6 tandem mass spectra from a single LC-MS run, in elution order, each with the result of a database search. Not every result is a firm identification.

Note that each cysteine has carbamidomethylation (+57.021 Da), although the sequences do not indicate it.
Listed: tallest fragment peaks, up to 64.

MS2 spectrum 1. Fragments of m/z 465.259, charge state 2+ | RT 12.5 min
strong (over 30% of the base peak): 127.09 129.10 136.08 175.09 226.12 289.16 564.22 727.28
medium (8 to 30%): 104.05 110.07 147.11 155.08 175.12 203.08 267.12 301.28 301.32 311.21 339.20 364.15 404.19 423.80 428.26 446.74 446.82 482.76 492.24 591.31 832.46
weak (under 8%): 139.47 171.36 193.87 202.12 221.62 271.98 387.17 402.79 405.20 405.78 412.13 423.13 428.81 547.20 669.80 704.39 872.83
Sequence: PGALVSSGNK (prob. 0.99)
Peak labels: 127.09 (a2), 129.10 (y1-H2O), 226.12 (b3), 155.08 (b2), 832.46 (y9), 492.24 (y5), 339.20 (b4), 591.31 (y6), 147.11 (y1), 311.21 (a4), 704.39 (y7), 405.20 (y4)

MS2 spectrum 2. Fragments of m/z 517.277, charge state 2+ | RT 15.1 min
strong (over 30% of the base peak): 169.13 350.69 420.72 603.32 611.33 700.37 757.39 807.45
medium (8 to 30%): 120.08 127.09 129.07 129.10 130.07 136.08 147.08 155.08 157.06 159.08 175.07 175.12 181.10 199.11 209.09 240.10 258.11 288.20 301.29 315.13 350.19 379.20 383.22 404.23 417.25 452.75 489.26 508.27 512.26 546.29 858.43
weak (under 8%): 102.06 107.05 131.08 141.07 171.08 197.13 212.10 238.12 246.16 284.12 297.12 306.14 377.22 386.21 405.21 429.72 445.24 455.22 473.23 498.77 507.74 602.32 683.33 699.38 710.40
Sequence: EPPVVEHAR (prob. 0.99)
Peak labels: 807.45 (y7), 611.33 (y5), 512.26 (y4), 175.12 (y1), 404.23 (y7++), 209.09 (b2-H2O), 199.11 (a2), 508.27 (prec-H2O++), 383.22 (y3), 452.75 (y8++), 102.06 (a1), 710.40 (y6), 306.14 (b3-H2O), 246.16 (y2), 405.21 (b4-H2O)

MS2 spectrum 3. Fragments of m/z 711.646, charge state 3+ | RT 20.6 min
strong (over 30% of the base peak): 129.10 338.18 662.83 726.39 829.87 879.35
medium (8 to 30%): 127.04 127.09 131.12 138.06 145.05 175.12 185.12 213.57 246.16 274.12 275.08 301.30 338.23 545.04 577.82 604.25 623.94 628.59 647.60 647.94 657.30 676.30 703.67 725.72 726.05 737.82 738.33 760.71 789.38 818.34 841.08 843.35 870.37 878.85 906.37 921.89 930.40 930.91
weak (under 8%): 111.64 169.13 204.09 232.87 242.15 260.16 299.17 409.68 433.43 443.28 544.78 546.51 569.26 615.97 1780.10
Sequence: LCNSPSPQMN(deam)GKPCEGEAR (prob. 0.80) / something unlisted (prob. 0.20)
Peak labels: 829.87 (y15++), 274.12 (b2), 818.34 (y7), 737.82 (y13++), 930.91 (y17++ M+1), 738.33 (b7-H2O), 175.12 (y1), 246.16 (y2), 921.89 (y17-NH3++), 930.40 (y17++), 409.68 (y7++)

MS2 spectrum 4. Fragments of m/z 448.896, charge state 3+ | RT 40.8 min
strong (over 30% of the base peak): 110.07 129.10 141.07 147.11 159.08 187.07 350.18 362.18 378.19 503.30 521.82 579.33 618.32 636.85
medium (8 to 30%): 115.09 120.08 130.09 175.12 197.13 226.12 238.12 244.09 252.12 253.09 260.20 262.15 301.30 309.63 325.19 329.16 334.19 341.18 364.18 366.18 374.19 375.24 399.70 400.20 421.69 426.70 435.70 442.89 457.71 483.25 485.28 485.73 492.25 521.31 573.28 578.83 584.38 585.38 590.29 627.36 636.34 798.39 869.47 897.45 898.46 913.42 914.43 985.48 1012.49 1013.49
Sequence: ELHLDHN(-nh3)QISR (prob. 0.70) / something unlisted (prob. 0.30)
Peak labels: 110.07 (imm(H)), 503.30 (y4), 362.18 (b3-H2O), 375.24 (y3), 364.18 (b6-H2O++), 421.69 (b7++), 262.15 (y2), 175.12 (y1), 590.29 (b5-H2O), 442.89 (prec-H2O+++), 366.18 (HLD internal), 426.70 (y7++), 483.25 (y8++), 485.73 (b8++), 485.28 (y4-H2O)

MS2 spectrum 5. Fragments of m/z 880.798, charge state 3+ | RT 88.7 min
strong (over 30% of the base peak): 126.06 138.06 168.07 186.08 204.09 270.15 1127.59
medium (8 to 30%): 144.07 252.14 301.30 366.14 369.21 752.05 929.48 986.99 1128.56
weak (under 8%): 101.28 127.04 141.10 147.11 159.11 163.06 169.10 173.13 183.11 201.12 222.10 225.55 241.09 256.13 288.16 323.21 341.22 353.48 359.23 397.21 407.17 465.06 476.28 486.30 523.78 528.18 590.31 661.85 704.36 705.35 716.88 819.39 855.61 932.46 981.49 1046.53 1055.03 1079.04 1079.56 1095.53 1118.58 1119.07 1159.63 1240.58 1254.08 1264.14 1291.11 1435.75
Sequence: ISSVPAIN(deam)NRLEHLYLN(deam)NNSIEK (prob. 0.65) / ISSVPAIN(deam)NRLEHLYLNN(deam)NSIEK (prob. 0.30)
Localization is not certain.
Peak labels, taking the likeliest candidate: 1127.59 (y19++), 270.15 (b3-H2O), 929.48 (y15++), 369.21 (b4-H2O), 986.99 (y16++), 201.12 (b2), 704.36 (y6), 288.16 (b3), 819.39 (y7), 1118.58 (y19-H2O++), 1119.07 (y19-NH3++), 932.46 (y8), 173.13 (a2), 590.31 (y5), 397.21 (PAIN(deam) internal), 183.11 (b2-H2O), 716.88 (b13++), 1079.04 (y18++), 1264.14 (y22++), 1095.53 (y9), 476.28 (y4), 147.11 (y1)

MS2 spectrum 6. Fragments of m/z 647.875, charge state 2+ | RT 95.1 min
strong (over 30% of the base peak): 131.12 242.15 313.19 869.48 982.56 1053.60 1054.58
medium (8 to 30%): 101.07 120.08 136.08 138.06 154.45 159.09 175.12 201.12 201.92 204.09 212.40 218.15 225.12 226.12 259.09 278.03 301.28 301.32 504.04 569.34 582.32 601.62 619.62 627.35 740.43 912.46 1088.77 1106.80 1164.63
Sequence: IQAIELED(-h2o)LLR (prob. 0.50) / IQAIELE(-h2o)DLLR (prob. 0.40)
Localization is not certain.
Peak labels, taking the likeliest candidate: 1053.60 (y9), 242.15 (b2), 869.48 (y7), 313.19 (b3), 982.56 (y8), 175.12 (y1), 225.12 (b2-NH3), 101.07 (imm(Q)), 627.35 (y5), 740.43 (y6), 582.32 (y10-H2O++), 1164.63 (y10-NH3)

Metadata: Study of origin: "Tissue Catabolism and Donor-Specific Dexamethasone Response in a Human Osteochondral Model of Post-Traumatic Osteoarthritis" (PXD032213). The sample is from Homo sapiens. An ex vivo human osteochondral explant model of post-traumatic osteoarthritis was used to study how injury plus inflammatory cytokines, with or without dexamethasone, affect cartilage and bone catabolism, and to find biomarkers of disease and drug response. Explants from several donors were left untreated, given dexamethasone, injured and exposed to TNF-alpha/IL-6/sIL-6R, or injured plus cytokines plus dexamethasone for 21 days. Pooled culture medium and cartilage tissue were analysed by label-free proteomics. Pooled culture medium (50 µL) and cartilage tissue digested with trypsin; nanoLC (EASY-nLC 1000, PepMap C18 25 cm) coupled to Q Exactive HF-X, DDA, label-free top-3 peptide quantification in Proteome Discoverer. Conditions of this sample: material: articular cartilage; clinical group: normal (Collins grade 0-1); treatment: no treatment; time: 21 days culture; medium: low-glucose phenol red-free DMEM. The enzyme used for digestion was trypsin. Instrument = Q Exactive HF-X; fragmentation = HCD.